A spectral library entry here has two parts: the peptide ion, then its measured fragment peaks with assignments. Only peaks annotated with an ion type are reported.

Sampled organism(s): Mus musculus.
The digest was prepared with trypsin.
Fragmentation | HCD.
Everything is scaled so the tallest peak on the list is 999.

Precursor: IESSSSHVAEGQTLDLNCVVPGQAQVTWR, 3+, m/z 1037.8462
101.071 16 imm. Q
155.081 32 internal PG
169.134 16 internal VP-CO
175.119 51 y1
186.087 17 internal GQ
197.128 12 internal VP
201.123 22 internal VT
215.139 49 a2
218.059 63 internal NC
228.135 25 internal LN
229.118 22 internal LD
243.134 56 b2
283.140 48 internal PGQ
317.128 47 internal NCV
330.165 59 b3
331.143 32 internal LNC
343.161 21 internal DLN
354.177 18 internal PGQA
361.198 28 y2
399.187 12 b4-H2O
416.197 15 internal NCVV
446.170 32 internal DLNC
462.245 66 y3
482.236 21 internal PGQAQ
513.261 23 y9-NH3^2
521.775 275 y9^2
561.314 37 y4
571.308 50 y10^2
581.305 26 internal PGQAQV
606.776 14 b12^2
648.295 42 b13-H2O^2
657.301 34 b13^2
689.373 34 y5
704.843 15 b14-H2O^2
728.323 27 b7
760.410 62 y6
762.351 38 b15-H2O^2
771.356 87 b15^2
818.894 13 b16-H2O^2
827.388 58 b8
827.900 20 b16^2
884.921 13 b17^2
888.470 24 y7
898.427 59 b9
927.419 16 b18-H2O^2
927.920 29 b18-NH3^2
936.425 65 b18^2
945.490 76 y8
1025.518 23 y9-NH3
1027.467 57 b10
1042.542 999 y9
1084.487 21 b11
1141.611 165 y10
1212.549 60 b12
1240.681 48 y11
1295.590 17 b13-H2O
1313.594 25 b13
1343.694 31 y12
1426.684 28 b14
1457.731 39 y13
1541.707 43 b15
1654.784 20 b16
Confidence in the match: confident, 99%

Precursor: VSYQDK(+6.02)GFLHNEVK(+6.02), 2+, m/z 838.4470
101.071 134 imm. Q
110.072 164 imm. H
135.122 303 y1-H2O
136.076 999 imm. Y
136.106 117 y1-NH3
153.133 241 y1
159.113 176 a2
187.108 169 b2
223.108 153 internal SY-CO
234.190 59 y2-H2O
244.093 285 internal QD
250.149 67 internal DK(+6.02)
251.102 120 internal SY
252.109 92 internal HN
252.201 393 y2
292.129 374 internal YQ
332.160 274 b3-H2O
343.160 80 internal NEV
350.170 42 b3
363.233 134 y3-H2O
378.208 74 internal QDK(+6.02)
379.161 114 internal SYQ
381.152 99 internal HNE
381.244 98 y3
407.156 213 internal YQD
455.238 47 internal GFLH
478.228 59 b4
478.262 72 y4-NH3
480.220 95 internal HNEV
494.187 116 internal SYQD
495.287 396 y4
542.322 84 y9^2
591.307 118 b10^2
593.256 161 b5
599.833 46 y10^2
632.346 375 y5
648.327 213 b11^2
654.857 104 y11-H2O^2
655.352 240 y11-NH3^2
663.864 48 y11^2
664.362 48 y11^2 13C
703.844 61 b12-H2O^2
704.329 67 b12-NH3^2
712.848 600 b12^2
727.367 53 b6
736.383 43 y12-H2O^2
736.883 79 y12-NH3^2
745.394 227 y12^2
753.872 44 b13-NH3^2
762.383 150 b13^2
766.379 40 b7-H2O
779.904 52 y13-H2O^2
780.403 94 y13-NH3^2
784.391 70 b7
788.911 351 y13^2
829.441 179 prec-H2O^2
892.498 129 y7
949.519 616 y8
1044.546 133 b9
1066.605 40 y9-NH3
1083.636 371 y9
1153.607 45 a10
1181.609 199 b10
1198.662 327 y10
1295.642 41 b11
1309.694 107 y11-NH3
1326.730 64 y11
1424.696 77 b12
1489.774 46 y12
Confidence in the match: confident, 99%